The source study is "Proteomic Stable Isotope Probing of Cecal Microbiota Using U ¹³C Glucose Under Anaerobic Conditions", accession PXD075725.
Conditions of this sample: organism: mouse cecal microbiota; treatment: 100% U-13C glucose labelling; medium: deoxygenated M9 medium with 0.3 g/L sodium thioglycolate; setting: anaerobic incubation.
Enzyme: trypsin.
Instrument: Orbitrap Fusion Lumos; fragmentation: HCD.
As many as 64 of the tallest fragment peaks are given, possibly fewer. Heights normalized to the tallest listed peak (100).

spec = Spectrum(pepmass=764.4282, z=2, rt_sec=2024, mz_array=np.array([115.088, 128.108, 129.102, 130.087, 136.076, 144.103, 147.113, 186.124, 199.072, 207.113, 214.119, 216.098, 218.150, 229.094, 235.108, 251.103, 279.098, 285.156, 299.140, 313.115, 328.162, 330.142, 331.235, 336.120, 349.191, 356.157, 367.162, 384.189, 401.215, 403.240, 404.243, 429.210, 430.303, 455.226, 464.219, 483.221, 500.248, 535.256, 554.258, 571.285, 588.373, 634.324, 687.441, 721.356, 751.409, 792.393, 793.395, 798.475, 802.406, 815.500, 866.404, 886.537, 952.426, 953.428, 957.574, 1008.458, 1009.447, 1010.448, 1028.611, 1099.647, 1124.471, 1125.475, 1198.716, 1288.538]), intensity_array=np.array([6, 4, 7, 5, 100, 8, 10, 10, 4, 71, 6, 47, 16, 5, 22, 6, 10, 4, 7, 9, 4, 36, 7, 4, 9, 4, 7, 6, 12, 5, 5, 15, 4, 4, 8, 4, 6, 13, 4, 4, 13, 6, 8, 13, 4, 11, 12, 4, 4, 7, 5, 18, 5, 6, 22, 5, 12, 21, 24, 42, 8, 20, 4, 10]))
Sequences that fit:
* TNNVAAAAQVGTVIAK | confident, 99%
Modifications: none
Monoisotopic mass: 1526.8417 Da
Bonds covered: 13 of 15
Residues whose order the peaks leave open: T1-N2, G11-T12
Ion assignments:
y1-H2O: 129.102
y1-NH3: 130.087
y1: 147.113
b2-NH3: 199.072
AAA internal: 214.119
b2: 216.098
y2: 218.150
NVA internal: 285.156
b3-NH3: 313.115
NNV internal: 328.162
b3: 330.142
y3: 331.235
a4: 401.215
b4: 429.210
y4: 430.303
b5-NH3: 483.221
b5: 500.248
b6-NH3: 554.258
b6: 571.285
y6: 588.373
y7: 687.441
y8-NH3: 798.475
y8: 815.500
y9: 886.537
y10: 957.574
y11: 1028.611
y12: 1099.647
y13: 1198.716